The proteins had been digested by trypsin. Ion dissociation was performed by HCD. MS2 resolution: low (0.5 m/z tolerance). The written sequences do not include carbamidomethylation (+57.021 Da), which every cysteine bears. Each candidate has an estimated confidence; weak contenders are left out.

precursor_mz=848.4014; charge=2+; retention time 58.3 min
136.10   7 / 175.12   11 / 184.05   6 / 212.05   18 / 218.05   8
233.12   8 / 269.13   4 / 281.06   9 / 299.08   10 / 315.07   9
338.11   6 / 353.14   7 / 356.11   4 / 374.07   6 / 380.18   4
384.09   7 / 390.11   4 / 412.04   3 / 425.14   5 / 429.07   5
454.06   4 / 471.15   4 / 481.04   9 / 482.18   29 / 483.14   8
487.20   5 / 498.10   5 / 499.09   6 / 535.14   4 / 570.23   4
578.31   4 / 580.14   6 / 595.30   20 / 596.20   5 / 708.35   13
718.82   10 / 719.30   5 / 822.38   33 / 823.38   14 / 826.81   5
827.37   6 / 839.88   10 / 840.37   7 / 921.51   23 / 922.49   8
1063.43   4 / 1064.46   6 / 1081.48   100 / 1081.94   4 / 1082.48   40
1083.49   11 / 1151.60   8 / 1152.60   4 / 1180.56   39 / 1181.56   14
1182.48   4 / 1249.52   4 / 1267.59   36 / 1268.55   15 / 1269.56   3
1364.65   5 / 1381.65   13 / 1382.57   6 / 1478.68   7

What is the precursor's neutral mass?
1694.788 Da, calculated as (m/z − 1.00728) × 2.

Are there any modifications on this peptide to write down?
No, there is none to report.

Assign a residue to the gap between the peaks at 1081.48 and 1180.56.
Peak-to-peak difference 99.08; matches valine (V), residue mass 99.07.

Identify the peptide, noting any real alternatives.
CGPNSVCVNLLGSYR
Estimated confidence: confident, 99%

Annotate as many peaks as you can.
175.12 is y_1+ | 338.11 is y_2+ | 425.14 is y_3+ | 482.18 is y_4+ | 595.30 is y_5+ | 708.35 is y_6+ | 822.38 is y_7+ | 921.51 is y_8+ | 1081.48 is y_9+ | 1180.56 is y_10+ | 1267.59 is y_11+ | 1381.65 is y_12+ | 1478.68 is y_13+ | 218.05 is b_2+ | 315.07 is b_3+ | 429.07 is b_4+ | 578.31 is y_5-NH3+ | 1063.43 is y_9-H2O+ | 1064.46 is y_9-NH3+ | 1249.52 is y_11-H2O+ | 1364.65 is y_12-NH3+ | 412.04 is b_4-NH3+ | 498.10 is b_5-H2O+ | 499.09 is b_5-NH3+ | 136.10 is imm. Y | 483.14 is y_4+ 13C | 596.20 is y_5+ 13C | 823.38 is y_7+ 13C | 922.49 is y_8+ 13C | 1181.56 is y_10+ 13C | 1268.55 is y_11+ 13C | 1382.57 is y_12+ 13C

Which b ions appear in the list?
b2, b3 and b4.

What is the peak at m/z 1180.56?
Ion y_10+ is the peak at m/z 1180.56: the last 10 residues (VCVNLLGSYR), charge 1+.

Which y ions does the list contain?
y1, y2, y3, y4, y5, y6, y7, y8, y9, y10, y11, y12 and y13.

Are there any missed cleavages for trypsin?
None were missed.